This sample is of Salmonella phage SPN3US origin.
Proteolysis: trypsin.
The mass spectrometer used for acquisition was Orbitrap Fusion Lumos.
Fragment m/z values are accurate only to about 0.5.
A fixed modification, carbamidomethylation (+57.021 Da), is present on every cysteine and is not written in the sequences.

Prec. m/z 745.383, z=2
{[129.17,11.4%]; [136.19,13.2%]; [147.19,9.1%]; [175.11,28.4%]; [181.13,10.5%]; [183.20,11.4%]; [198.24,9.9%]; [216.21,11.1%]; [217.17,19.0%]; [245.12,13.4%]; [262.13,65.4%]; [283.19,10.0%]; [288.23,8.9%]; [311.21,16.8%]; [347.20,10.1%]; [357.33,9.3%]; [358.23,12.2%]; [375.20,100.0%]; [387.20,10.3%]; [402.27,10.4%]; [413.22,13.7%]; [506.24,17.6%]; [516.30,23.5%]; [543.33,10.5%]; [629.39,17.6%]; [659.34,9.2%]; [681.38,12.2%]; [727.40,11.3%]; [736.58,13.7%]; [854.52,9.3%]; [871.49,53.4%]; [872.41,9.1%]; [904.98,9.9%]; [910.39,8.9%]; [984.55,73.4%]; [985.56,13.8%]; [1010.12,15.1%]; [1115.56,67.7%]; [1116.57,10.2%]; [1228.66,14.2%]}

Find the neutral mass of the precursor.
From (m/z − 1.00728) × 2 we get 1488.751 Da.

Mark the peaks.
y1 +R (175.11), y2 +I (288.23), y3 +N (402.27), y4 +N (516.30), y5 +L (629.39), y7 +QN (871.49), y8 +L (984.55), y9 +M (1115.56), y10 +L (1228.66), b2 +M[Oxidation]N (262.13), b3 +L (375.20), b4 +M (506.24), y7-17 (854.52), b2-17 (245.12), b3-17 (358.23), a3 (347.20), precursor-18^2 (736.58), y7 iso1 (872.41), y8 iso1 (985.56), y9 iso1 (1116.57)

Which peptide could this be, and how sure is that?
* M[Oxidation]NLMLQNLNNIR (0.99)

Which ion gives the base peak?
m/z 375.20 = b3; the first 3 residues (MNL), charge 1+.